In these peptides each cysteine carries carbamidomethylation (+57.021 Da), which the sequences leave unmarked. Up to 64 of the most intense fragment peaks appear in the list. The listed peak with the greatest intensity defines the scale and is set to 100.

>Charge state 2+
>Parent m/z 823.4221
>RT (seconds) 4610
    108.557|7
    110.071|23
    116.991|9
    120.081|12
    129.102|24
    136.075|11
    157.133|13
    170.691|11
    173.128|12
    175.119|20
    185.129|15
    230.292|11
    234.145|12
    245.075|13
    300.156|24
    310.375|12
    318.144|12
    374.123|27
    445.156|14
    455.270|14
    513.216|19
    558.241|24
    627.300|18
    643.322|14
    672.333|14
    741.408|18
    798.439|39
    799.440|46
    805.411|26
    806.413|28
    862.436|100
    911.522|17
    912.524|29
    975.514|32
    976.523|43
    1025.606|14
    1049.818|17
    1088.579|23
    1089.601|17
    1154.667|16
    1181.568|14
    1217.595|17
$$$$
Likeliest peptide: LADEELLGPM[+15.9949]LDVSK
Match probability: 99%
Mods: oxidation on M10; Share of listed intensity explained: 42%; Bond coverage: 7 of 14; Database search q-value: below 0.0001; Protein's organism: Toxoplasma gondii; Neutral mass: 1644.830 Da; Residues whose order the peaks leave open: L1-A2, P9-V13, S14-K15
Marked peaks: y2 at 234.145; y7 at 805.411; y8 at 862.436; y9 at 975.514; b2 at 185.129; b3 at 300.156; b5 at 558.241; y1-H2O at 129.102; y8-CH4SO at 798.439; y9-CH4SO at 911.522; a2 at 157.133; internal DEE at 374.123; internal ADEE at 445.156

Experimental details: Sample from Toxoplasma gondii ME49. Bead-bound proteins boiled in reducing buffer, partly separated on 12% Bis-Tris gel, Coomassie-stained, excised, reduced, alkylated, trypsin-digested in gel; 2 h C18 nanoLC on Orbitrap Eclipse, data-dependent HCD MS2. Experimental condition: strain: ME49; extract: in-gel tryptic digest. Digestion was done with trypsin. Instrument of acquisition: Orbitrap Eclipse.